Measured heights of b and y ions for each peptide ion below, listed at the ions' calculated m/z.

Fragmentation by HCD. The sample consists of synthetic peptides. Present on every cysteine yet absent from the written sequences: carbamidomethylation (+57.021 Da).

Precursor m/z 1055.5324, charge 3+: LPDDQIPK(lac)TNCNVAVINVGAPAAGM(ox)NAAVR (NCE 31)
175.12	11	y1
211.14	2	b2
274.19	3	y2
326.17	1	b3
345.22	4	y3
416.26	1	y4
441.20	7	b4
487.25	56	y10^2
522.77	1	y11^2
530.30	3	y5
569.26	26	b5
597.80	3	b10^2
600.81	2	y13^2
677.34	2	y6
677.82	2	b11^2
682.34	100	b6
734.36	13	y7
763.91	1	y16^2
779.39	4	b7
799.43	2	y17^2
805.40	18	y8
973.49	80	y10
979.51	5	b8
982.99	1	b17^2
1043.02	3	y21^2
1044.53	8	y11
1061.04	27	b19^2
1080.56	1	b9
1101.55	74	y12
1194.60	8	b10
1200.62	10	y13
1242.13	35	y24^2
1314.66	38	y14
1427.74	39	y15
1526.81	5	y16
1597.85	2	y17
1638.78	1	b14

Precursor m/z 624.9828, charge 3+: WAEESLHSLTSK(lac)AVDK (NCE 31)
147.11	100	y1
258.12	38	b2
262.14	44	y2
316.68	4	y5^2
432.25	5	y4
510.78	3	y9^2
579.31	36	y10^2
621.29	2	b11^2
632.36	20	y5
635.85	7	y11^2
679.37	29	y12^2
721.35	12	b12^2
743.89	12	y13^2
808.41	74	y14^2
820.44	23	y7
843.93	64	y15^2
863.92	5	b15^2
933.53	25	y8
940.42	5	b8
1020.56	32	y9
1157.62	18	y10

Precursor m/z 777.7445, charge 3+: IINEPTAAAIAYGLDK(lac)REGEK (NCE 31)
147.11	8	y1
227.18	46	b2
333.18	9	y3
341.22	47	b3
409.72	4	y6^2
462.22	3	y4
470.26	11	b4
552.29	2	y9^2
618.32	1	y5
633.82	6	y10^2
669.34	7	y11^2
725.88	7	y12^2
761.40	10	y13^2
796.92	14	y14^2
810.44	2	b8
818.44	19	y6
832.44	19	y15^2
881.47	1	b9
882.96	11	y16^2
931.49	100	y17^2
933.46	8	y7
996.01	14	y18^2
1028.54	1	b19^2
1046.55	6	y8
1053.03	31	y19^2
1103.57	28	y9
1109.57	8	y20^2
1266.63	20	y10
1337.67	30	y11
1450.75	14	y12
1521.79	4	y13
1592.83	5	y14
1663.86	1	y15
1764.91	1	y16
1861.97	2	y17

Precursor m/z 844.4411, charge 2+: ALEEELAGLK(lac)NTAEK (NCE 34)
147.11	18	y1
185.13	58	b2
276.16	9	y2
314.17	28	b3
347.19	14	y3
443.21	17	b4
448.24	29	y4
562.28	43	y5
572.26	18	b5
685.34	4	b6
762.40	46	y6
875.48	15	y7
932.50	100	y8
1003.54	84	y9
1116.63	34	y10
1245.67	18	y11
1374.71	10	y12
1503.75	6	y13

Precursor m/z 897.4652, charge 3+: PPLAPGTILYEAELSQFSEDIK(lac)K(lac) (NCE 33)
110.07	3	y1^2
195.11	4	b2
210.13	4	y2^2
308.20	40	b3
379.23	100	b4
476.29	4	b5
533.31	6	b6
634.36	38	b7
747.44	41	b8
776.40	4	y5
860.52	60	b9
1023.59	19	b10
1152.63	51	b11
1223.67	21	b12
1352.71	35	b13
1465.79	5	b14

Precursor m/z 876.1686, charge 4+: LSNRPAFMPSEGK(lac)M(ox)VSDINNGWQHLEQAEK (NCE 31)
147.11	31	y1
201.12	7	b2
276.16	23	y2
315.17	6	b3
347.19	9	y3
359.19	2	y6^2
393.72	11	b7^2
427.72	1	y7^2
471.27	21	b4
475.25	21	y4
507.76	7	b9^2
590.28	2	y15^3
604.29	17	y5
613.30	17	y10^2
623.30	7	y16^3
639.36	6	b6
670.32	1	y11^2
717.38	16	y6
727.34	15	y12^2
739.02	4	y18^3
744.37	2	b13^2
783.89	5	y13^2
786.43	37	b7
817.89	11	b14^2
841.40	12	y14^2
854.44	44	y7
862.40	35	y22^3
884.92	52	y15^2
906.08	5	y23^3
910.94	3	b16^2
917.47	100	b8
934.45	39	y16^2
982.50	24	y8
1007.97	26	y17^2
1014.52	6	b9
1101.55	8	b10
1108.03	6	y18^2
1136.54	25	y19^2
1167.55	2	b21^2
1168.57	12	y9
1225.60	17	y10
1230.59	24	b11
1244.57	1	y21^2
1287.61	6	b12
1293.10	12	y22^2
1453.68	1	y12
1487.73	5	b13
1566.77	2	y13
1768.82	9	y15

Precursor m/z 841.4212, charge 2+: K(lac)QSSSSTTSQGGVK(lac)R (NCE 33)
175.12	8	y1
329.18	44	b2
375.24	5	y2
416.21	21	b3
588.35	22	y5
716.40	13	y6
803.44	20	y7
904.48	26	y8
1005.53	20	y9
1092.56	27	y10
1179.60	23	y11
1266.63	31	y12
1353.66	100	y13
1481.72	12	y14